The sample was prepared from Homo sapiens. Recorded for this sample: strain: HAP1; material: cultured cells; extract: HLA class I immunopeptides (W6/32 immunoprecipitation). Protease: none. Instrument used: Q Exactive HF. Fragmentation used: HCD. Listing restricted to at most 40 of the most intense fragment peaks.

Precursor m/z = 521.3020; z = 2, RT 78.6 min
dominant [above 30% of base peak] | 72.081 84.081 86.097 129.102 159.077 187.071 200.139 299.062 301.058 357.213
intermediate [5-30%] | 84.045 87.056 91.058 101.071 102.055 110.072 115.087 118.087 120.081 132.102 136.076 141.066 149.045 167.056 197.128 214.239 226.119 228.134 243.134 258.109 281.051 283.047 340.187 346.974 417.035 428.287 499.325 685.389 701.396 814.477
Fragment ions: y1 +L (132.10); y3 +PQ (357.21); b2 +GE (187.07); b3 +A (258.11); b7 (685.39); y2-17 (243.13); y3-17 (340.19); a2 (159.08); internal-VP (197.13); internal-PQ (226.12); internal-SIKV (428.29); immonium V (72.08); immonium E-18 (84.05); immonium K-17 (84.08); immonium L/I (86.10); immonium Q (101.07); immonium E (102.06)
Candidates:
1) GEASIKVPQL, probability 90%
PTMs: none
Intensity explained: 55%
Cleavages seen: 4 of 9
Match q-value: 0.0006
Protein: tRNA N6-adenosine threonylcarbamoyltransferase, mitochondrial (OSGEPL1, Q9H4B0)
Location: 401-410
Observed mass: 1040.589 Da